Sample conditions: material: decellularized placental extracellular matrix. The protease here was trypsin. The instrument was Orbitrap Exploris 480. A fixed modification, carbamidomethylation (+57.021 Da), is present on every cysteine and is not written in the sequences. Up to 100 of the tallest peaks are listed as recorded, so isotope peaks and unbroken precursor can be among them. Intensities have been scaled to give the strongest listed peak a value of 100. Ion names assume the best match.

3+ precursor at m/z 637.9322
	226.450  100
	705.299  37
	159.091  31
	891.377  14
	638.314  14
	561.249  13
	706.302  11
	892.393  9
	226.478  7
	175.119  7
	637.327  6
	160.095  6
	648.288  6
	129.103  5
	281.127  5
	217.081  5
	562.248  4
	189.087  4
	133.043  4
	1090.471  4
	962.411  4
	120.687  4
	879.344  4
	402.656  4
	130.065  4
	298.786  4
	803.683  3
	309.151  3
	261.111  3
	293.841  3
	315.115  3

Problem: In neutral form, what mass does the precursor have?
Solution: M = (m/z − 1.00728) × 3 = 1910.775 Da.

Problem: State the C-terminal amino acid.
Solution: R (arginine).

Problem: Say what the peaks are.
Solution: y1 at 175.12 | y4 at 561.25 | y4++ at 281.13 | y5 at 648.29 | y6 at 705.30 | y7 at 891.38 | y8 at 962.41 | y10 at 1090.47 | b2 at 217.08 | b8 at 879.34 | a2 at 189.09 | imm C(cam) at 133.04 | imm W at 159.09 | imm W M+1 at 160.10 | y4 M+1 at 562.25 | y6 M+1 at 706.30

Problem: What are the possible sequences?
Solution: SECCATLGAAWGSPCER
P(correct): 99%

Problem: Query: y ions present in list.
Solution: y1, y4, y5, y6, y7, y8 and y10.